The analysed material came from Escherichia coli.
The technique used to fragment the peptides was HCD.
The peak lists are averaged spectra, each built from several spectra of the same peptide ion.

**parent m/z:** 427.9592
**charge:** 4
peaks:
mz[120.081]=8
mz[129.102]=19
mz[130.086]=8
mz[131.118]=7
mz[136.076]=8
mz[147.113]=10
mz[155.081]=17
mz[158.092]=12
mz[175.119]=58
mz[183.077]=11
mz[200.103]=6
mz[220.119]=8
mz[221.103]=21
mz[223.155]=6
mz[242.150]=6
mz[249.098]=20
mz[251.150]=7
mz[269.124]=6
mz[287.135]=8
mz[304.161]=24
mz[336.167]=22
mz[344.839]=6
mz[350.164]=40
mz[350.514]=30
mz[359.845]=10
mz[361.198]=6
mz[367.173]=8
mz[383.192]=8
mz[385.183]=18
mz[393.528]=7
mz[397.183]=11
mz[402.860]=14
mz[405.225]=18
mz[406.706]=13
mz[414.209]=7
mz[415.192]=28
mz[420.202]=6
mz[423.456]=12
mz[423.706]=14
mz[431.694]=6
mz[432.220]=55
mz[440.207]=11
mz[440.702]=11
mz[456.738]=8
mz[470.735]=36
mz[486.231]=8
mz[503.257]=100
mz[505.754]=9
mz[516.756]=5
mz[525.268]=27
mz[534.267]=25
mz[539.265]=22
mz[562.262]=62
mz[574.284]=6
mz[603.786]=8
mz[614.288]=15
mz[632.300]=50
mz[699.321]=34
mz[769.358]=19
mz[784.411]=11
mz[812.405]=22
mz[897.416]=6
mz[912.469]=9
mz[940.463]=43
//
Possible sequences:
* RFEEHLQHEAQER | 0.99
Modifications: none
Theoretical neutral mass: 1707.8077 Da
Assigned peaks:
- 175.119: y1
- 304.161: y2
- 432.220: y3
- 503.257: y4
- 632.300: y5
- 769.358: y6
- 385.183: y6^2+
- 897.416: y7
- 505.754: y8^2+
- 574.284: y9^2+
- 383.192: y9^3+
- 562.262: b4
- 699.321: b5
- 350.164: b5^2+
- 812.405: b6
- 406.706: b6^2+
- 940.463: b7
- 470.735: b7^2+
- 539.265: b8^2+
- 359.845: b8^3+
- 603.786: b9^2+
- 402.860: b9^3+
- 158.092: y1-NH3
- 287.135: y2-NH3
- 414.209: y3-H2O
- 415.192: y3-NH3
- 486.231: y4-NH3
- 614.288: y5-H2O
- 440.207: y7-H2O^2+
- 440.702: y7-NH3^2+
- 405.225: a3
- 534.267: a4
- 784.411: a6
- 912.469: a7
- 423.456: parent-H2O^4+
- 423.706: parent-NH3^4+
- 200.103: int. AQ
- 223.155: int. HL-CO
- 242.150: int. LQ
- 251.150: int. HL
- 120.081: Imm-F